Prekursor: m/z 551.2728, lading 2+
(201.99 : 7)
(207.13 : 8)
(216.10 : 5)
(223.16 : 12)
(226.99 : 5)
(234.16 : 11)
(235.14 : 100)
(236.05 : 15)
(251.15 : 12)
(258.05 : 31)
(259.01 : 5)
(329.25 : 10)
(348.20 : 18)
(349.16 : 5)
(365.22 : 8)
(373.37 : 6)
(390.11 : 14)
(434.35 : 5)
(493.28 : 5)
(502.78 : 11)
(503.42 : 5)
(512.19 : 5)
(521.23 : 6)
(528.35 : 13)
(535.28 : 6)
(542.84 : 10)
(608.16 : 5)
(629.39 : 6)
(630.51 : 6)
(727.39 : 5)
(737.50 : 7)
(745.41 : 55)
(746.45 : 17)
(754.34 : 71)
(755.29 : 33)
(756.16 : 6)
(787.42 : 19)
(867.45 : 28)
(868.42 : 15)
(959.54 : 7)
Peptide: PHIPEYMSK - high
Formula: C50H76N12O14S
Backbone bonds with an ion: 7 of 8
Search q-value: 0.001
Observed mass: 1100.531 Da
Termini: one end was not made by the enzyme
Order not fixed by the main ion series: S8-K9
Peak identities:
m/z 234.16: y2
m/z 365.22: y3
m/z 528.35: y4
m/z 329.25: y5 2+
m/z 754.34: y6
m/z 867.45: y7
m/z 434.35: y7 2+
m/z 502.78: y8 2+
m/z 235.14: b2
m/z 348.20: b3
m/z 223.16: b4 2+
m/z 737.50: b6
m/z 868.42: b7
m/z 216.10: y2-H2O
m/z 207.13: a2
m/z 755.29: y6 iso1

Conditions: The sample originates from Arabidopsis thaliana. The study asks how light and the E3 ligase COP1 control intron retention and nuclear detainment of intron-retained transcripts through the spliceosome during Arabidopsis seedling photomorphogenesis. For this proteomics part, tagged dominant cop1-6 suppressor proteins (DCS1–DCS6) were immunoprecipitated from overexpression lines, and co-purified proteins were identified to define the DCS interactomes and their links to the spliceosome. Digested with trypsin. Instrument used: Orbitrap Fusion. Fragmentation used: HCD. The fragment scans are low resolution (about ±0.5 m/z).